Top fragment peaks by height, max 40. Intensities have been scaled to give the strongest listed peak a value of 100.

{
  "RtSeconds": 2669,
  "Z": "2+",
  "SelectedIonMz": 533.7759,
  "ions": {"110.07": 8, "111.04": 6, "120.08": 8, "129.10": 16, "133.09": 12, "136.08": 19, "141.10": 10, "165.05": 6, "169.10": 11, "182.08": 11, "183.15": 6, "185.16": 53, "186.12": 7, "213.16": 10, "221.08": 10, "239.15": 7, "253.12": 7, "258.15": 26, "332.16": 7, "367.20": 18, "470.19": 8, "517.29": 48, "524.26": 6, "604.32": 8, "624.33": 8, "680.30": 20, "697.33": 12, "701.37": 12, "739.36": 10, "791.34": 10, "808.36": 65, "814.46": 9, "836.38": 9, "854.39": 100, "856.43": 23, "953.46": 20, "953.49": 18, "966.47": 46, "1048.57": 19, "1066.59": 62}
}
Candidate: LVDDGTVGKY
Probability: 0.99
Modifications: none | Chemical formula: C47H75N11O17 | Monoisotopic mass: 1065.5342 Da | Mass error: +2.8 ppm | Explained intensity: 37% | Order not shown by the fragments: G5-V7, G8-K9
Ion assignments:
854.39,y8
185.16,a2
258.15,internal GTV
953.46,y9
136.08,Imm-Y
367.20,y3
182.08,y1
213.16,b2
739.36,y7
836.38,y8-H2O
624.33,y6

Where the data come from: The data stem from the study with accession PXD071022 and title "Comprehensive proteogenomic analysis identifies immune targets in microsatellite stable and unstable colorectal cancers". Sample species: Homo sapiens. Sample details: material: primary tumor tissue (colon); clinical group: colorectal adenocarcinoma; extract: HLA class I peptides (W6/32 immunoprecipitation). These peptides were analyzed without prior protease digestion. Measured on Orbitrap Ascend.